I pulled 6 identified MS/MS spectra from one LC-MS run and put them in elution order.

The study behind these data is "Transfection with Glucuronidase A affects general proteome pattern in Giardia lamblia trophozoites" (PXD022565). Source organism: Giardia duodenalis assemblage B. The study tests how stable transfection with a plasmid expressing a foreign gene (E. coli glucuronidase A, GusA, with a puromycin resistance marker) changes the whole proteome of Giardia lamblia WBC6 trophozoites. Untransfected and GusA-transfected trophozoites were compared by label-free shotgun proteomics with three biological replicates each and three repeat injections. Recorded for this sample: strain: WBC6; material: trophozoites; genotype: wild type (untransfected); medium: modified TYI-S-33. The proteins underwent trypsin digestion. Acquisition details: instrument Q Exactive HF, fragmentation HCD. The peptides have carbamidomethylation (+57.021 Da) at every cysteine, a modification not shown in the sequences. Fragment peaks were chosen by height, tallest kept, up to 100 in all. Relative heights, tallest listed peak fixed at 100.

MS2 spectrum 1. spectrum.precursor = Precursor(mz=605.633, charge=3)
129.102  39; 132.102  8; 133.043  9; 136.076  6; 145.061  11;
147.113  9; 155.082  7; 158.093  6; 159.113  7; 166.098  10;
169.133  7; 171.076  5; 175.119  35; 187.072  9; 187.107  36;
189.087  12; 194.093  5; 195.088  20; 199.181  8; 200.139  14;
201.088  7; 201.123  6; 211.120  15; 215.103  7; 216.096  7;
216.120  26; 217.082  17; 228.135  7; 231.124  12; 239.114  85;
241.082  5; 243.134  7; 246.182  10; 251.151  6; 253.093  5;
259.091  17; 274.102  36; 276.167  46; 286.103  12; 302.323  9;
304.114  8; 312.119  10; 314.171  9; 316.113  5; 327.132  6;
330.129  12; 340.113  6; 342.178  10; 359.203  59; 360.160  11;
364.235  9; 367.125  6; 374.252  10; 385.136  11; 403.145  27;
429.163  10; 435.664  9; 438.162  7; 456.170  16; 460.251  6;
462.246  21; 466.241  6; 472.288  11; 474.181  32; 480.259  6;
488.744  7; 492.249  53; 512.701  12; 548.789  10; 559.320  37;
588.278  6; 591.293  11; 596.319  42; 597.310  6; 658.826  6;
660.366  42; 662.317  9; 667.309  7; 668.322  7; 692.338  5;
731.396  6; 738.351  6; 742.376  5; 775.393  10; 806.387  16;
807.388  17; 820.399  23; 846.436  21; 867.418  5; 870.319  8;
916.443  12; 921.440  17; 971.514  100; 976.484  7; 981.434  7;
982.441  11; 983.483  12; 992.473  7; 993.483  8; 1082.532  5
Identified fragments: 133.043 -> imm C(cam), 158.093 -> y1-NH3, 175.119 -> y1, 187.107 -> a2, 215.103 -> b2, 228.135 -> y4-NH3++, 342.178 -> y3-NH3, 359.203 -> y3, 462.246 -> b4-H2O, 472.288 -> y4, 480.259 -> b4, 488.744 -> b9-H2O++, 559.320 -> y5, 660.366 -> y6, 820.399 -> y7, 921.440 -> y8, 976.484 -> b9-H2O
Call: DVKHPTSQTCTSIPSR isolated at M+1, probability 99%
Mods: only the fixed ones
Molecular formula: C74H124N24O27S

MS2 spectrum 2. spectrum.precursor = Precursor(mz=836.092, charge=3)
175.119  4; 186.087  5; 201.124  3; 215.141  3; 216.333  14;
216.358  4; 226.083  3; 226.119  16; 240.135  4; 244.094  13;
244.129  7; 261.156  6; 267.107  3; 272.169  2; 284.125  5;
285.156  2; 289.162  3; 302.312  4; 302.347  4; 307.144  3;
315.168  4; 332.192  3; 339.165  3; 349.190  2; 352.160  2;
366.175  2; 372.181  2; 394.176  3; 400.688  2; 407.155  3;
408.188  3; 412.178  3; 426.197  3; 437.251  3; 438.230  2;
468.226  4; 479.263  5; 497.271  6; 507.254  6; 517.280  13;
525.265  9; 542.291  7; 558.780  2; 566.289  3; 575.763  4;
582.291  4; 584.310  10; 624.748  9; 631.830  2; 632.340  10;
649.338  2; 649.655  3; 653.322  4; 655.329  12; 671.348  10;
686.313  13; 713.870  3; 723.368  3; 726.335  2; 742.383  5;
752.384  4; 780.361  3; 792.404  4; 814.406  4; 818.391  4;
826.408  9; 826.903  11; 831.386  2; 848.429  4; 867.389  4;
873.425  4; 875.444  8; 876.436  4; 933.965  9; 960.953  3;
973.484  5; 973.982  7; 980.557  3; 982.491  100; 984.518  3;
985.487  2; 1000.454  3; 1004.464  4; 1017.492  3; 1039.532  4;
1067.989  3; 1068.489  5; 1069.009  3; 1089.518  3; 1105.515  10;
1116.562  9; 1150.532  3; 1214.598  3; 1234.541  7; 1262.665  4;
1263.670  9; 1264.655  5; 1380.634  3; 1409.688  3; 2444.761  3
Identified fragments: 175.119 -> y1, 226.119 -> b3-H2O, 244.129 -> b3, 272.169 -> y2, 285.156 -> int(VAN), 315.168 -> b4, 339.165 -> int(PGSP), 412.178 -> b5-NH3, 438.230 -> y8++, 525.265 -> b6-NH3, 542.291 -> b6, 558.780 -> y11++, 584.310 -> y5, 826.408 -> y17-NH3++, 826.903 -> y17-NH3++ iso1, 875.444 -> y8, 876.436 -> y18-H2O++, 933.965 -> y19++, 973.484 -> y20-H2O++, 973.982 -> y20-NH3++, 982.491 -> y20++, 1116.562 -> y11
Call: GSVANLPPTGPVQGNPGSPGHPQSPR isolated at M+1, probability 90%
Mods: none
Molecular formula: C107H169N35O35

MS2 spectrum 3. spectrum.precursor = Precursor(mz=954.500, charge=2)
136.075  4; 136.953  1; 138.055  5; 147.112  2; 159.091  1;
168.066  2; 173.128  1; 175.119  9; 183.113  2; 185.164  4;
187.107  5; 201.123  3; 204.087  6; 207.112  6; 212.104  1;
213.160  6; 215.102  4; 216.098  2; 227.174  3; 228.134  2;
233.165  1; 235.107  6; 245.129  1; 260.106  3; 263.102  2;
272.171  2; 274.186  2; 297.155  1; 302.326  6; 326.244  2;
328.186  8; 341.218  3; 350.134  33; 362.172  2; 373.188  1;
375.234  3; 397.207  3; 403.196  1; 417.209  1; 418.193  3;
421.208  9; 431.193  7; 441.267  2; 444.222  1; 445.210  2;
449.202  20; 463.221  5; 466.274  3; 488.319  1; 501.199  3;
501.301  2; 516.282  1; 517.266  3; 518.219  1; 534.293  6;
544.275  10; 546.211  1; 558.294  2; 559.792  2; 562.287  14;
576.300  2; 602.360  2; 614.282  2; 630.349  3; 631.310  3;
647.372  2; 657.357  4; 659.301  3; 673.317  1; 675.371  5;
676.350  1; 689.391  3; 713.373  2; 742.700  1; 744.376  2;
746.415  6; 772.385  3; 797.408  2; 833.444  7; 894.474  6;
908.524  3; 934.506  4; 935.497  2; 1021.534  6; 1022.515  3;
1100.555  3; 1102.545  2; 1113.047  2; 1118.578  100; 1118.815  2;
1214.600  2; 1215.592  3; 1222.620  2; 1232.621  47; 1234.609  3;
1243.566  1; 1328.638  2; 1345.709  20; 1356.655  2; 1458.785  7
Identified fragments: 173.128 -> int(TV-CO), 175.119 -> y1, 183.113 -> int(TV-H2O), 185.164 -> int(VL-CO), 187.107 -> int(DV-CO), 201.123 -> int(TV), 207.112 -> a2, 212.104 -> int(NP), 213.160 -> int(VL), 215.102 -> int(DV), 227.174 -> int(LL), 228.134 -> int(LN), 235.107 -> b2, 263.102 -> int(FD), 274.186 -> y2, 326.244 -> int(VLL), 328.186 -> int(DVL), 341.218 -> int(LLN), 350.134 -> b3, 362.172 -> int(FDV), 375.234 -> y3, 421.208 -> a4, 431.193 -> b4-H2O, 441.267 -> int(DVLL), 449.202 -> b4, 488.319 -> y4, 534.293 -> a5, 544.275 -> b5-H2O, 559.792 -> y11++, 562.287 -> b5, 602.360 -> y5, 647.372 -> a6, 657.357 -> b6-H2O, 675.371 -> b6, 689.391 -> y6, 746.415 -> y7, 772.385 -> b7-NH3, 833.444 -> y8, 1021.534 -> y10, 1118.578 -> y11, 1214.600 -> y12-H2O, 1215.592 -> y12-NH3, 1232.621 -> y12, 1345.709 -> y13, 1458.785 -> y14
Call: SFDVLLNPSTSGSNLTVR isolated at M+1, probability 99%
Mods: none
Molecular formula: C82H135N23O29

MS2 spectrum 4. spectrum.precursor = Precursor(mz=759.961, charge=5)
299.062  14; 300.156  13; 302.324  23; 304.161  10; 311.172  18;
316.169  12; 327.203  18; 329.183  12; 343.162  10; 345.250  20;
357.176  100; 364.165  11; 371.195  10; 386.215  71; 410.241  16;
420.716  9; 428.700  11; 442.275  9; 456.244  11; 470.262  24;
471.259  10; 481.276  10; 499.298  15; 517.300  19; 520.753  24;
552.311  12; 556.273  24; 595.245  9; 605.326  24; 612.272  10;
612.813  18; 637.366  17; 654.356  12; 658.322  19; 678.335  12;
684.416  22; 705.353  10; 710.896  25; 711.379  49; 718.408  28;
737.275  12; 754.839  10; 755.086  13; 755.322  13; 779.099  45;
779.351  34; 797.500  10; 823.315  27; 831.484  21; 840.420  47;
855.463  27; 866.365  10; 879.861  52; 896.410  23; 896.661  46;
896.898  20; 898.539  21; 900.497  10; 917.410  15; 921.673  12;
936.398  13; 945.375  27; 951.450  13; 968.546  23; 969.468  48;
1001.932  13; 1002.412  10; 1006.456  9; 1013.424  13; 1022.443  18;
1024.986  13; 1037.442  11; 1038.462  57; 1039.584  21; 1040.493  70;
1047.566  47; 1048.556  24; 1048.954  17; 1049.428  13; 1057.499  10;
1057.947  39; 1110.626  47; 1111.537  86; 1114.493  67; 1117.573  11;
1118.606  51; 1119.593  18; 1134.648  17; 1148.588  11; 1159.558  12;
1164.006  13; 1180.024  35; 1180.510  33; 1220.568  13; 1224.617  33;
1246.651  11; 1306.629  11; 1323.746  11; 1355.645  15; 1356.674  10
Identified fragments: 316.169 -> int(ALM), 327.203 -> b3, 343.162 -> int(VNE), 345.250 -> y3, 357.176 -> int(NEL), 371.195 -> int(GDVV), 420.716 -> y8++, 456.244 -> b4, 470.262 -> int(NELL), 517.300 -> y5, 520.753 -> y10++, 556.273 -> y11++, 612.813 -> y12++, 654.356 -> y6, 678.335 -> y13++, 711.379 -> y7, 840.420 -> y8, 917.410 -> y25+++, 951.450 -> y9-H2O, 969.468 -> y9, 1038.462 -> y28+++, 1040.493 -> y10, 1111.537 -> y11, 1220.568 -> b21++, 1224.617 -> y12
Call: LVNELLPHEACYQDHDGYTALMIAAEEGHGDVVK isolated at M+1, probability 90%
Mods: only the fixed ones
Molecular formula: C165H252N44O55S2
Taxon: Giardia duodenalis

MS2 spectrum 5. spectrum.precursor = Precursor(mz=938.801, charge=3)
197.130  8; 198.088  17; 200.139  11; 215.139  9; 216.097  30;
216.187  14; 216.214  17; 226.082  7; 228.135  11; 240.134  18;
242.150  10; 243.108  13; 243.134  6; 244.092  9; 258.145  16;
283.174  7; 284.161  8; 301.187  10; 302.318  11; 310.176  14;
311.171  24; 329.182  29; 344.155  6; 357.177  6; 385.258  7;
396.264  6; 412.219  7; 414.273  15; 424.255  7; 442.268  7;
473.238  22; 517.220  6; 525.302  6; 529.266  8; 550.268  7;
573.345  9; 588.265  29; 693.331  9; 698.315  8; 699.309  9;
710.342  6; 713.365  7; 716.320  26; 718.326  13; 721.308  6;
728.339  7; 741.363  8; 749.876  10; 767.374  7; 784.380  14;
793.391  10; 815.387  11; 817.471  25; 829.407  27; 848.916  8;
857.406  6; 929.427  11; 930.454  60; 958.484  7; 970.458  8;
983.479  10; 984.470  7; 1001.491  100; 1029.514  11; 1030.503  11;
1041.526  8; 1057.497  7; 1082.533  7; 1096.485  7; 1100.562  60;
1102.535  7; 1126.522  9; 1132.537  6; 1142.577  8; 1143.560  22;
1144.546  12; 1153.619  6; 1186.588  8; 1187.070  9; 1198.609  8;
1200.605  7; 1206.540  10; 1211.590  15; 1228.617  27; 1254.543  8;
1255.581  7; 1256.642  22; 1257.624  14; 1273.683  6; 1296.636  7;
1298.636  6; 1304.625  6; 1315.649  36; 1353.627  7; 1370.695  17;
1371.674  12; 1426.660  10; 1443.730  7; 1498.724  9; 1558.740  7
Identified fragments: 197.130 -> int(LT-H2O), 198.088 -> int(QS-H2O), 200.139 -> int(NL-CO), 215.139 -> int(LT), 216.097 -> int(QS), 228.135 -> int(NL), 240.134 -> b3-H2O, 242.150 -> int(LQ), 243.108 -> int(NQ), 244.092 -> int(QD), 258.145 -> b3, 301.187 -> a4, 310.176 -> y2, 311.171 -> b4-H2O, 329.182 -> b4, 344.155 -> int(QSQ), 357.177 -> int(LQD), 414.273 -> a5, 424.255 -> b5-H2O, 442.268 -> b5, 473.238 -> y3, 517.220 -> int(TFMH), 525.302 -> b6-H2O, 588.265 -> y4, 698.315 -> y5-H2O, 716.320 -> y5, 741.363 -> b14-NH3++, 749.876 -> b14++, 784.380 -> b15-H2O++, 793.391 -> b15++, 829.407 -> y6, 848.916 -> b16-NH3++, 930.454 -> y7, 958.484 -> b9, 983.479 -> y8-H2O, 984.470 -> y8-NH3, 1001.491 -> y8, 1029.514 -> b10, 1100.562 -> y9, 1126.522 -> b11-NH3, 1143.560 -> b11, 1211.590 -> y10-NH3, 1228.617 -> y10, 1256.642 -> b12, 1298.636 -> y11-NH3, 1315.649 -> y11, 1370.695 -> b13
Call: LGSALTFMHANLNQSQVATLQDYYK isolated at M+1, probability 98%
Mods: none
Molecular formula: C125H193N33O39S

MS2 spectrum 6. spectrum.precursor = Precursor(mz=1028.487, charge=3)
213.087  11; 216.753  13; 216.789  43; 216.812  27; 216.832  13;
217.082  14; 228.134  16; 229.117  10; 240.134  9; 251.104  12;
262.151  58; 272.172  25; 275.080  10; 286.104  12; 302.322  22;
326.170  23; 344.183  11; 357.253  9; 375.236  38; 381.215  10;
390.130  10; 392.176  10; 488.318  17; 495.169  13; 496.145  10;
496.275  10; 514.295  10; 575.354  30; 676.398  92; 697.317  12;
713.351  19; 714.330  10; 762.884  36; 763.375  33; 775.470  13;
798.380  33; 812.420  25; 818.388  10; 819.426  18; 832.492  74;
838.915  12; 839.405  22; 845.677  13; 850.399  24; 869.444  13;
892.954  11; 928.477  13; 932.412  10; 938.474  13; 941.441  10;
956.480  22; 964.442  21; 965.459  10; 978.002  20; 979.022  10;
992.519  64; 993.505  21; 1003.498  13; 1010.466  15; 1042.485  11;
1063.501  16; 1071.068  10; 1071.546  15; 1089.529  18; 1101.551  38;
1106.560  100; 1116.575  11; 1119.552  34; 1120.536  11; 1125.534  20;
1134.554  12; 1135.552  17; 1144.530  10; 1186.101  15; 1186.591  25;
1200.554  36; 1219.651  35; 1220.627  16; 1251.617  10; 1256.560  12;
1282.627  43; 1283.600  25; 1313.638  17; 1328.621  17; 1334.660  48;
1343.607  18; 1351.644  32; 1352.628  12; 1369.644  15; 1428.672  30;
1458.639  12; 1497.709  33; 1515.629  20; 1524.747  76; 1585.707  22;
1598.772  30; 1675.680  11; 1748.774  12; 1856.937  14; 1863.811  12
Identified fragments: 217.082 -> int(SE), 228.134 -> int(LN), 229.117 -> int(DL), 251.104 -> int(SY), 262.151 -> y2, 275.080 -> int(NC), 375.236 -> y3, 488.318 -> y4, 495.169 -> int(SEYD), 575.354 -> y5, 676.398 -> y6, 713.351 -> b6, 775.470 -> y7, 812.420 -> b7, 832.492 -> y8, 869.444 -> b8, 932.412 -> b16++, 938.474 -> b9-H2O, 956.480 -> b9, 992.519 -> y9, 1089.529 -> y10-NH3, 1101.551 -> b10-H2O, 1106.560 -> y10, 1119.552 -> b10, 1219.651 -> y11, 1282.627 -> b11, 1334.660 -> y12, 1351.644 -> b12-H2O, 1369.644 -> b12, 1497.709 -> y13, 1585.707 -> b14, 1748.774 -> b15, 1863.811 -> b16
Call: LLFSHDVGSYYSSEYDLNCGVTSLLSR isolated at M+1, probability 99%
Mods: only the fixed ones
Molecular formula: C136H204N34O46S
Taxon: Giardia duodenalis